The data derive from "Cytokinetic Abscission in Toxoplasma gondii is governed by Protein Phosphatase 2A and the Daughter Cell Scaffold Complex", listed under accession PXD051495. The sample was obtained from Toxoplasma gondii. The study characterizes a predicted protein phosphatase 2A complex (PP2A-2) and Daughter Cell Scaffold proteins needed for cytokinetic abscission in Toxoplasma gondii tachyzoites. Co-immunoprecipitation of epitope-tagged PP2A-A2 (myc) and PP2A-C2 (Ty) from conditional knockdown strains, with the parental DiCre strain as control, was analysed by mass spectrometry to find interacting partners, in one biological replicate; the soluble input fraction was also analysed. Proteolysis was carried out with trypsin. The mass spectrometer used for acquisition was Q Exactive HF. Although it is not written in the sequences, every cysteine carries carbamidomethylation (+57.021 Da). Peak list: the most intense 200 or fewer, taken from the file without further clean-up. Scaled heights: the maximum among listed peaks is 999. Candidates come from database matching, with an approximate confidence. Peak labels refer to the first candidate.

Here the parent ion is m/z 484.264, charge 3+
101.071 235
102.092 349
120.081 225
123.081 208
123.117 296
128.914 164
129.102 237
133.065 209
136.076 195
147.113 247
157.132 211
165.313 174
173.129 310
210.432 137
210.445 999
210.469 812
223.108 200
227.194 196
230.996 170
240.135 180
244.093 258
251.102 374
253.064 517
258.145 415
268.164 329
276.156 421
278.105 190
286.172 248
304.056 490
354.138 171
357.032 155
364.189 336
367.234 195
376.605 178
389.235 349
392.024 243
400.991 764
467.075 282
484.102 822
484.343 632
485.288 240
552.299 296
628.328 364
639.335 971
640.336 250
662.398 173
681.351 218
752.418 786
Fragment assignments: y1 +K at 147.113, y2 +E at 276.156, y3 +I at 389.235, y4 +Y at 552.299, y5 +S at 639.335, y6 +L at 752.418, b3 +IAT at 286.172, b6 +VQD at 628.328, y1-H2O at 129.102, y2-H2O at 258.145, b3-H2O at 268.164, b4-H2O at 367.234, b7-H2O at 681.351, a2 at 157.132, internal-LSY at 364.189, Q immonium at 101.071, Y immonium at 136.076, y5 isotope at 640.336
Suggested sequence: IATVQDALSYIEK (0.99)
PTMs: none | Calculated mass: 1449.7715 Da | Organism: Toxoplasma gondii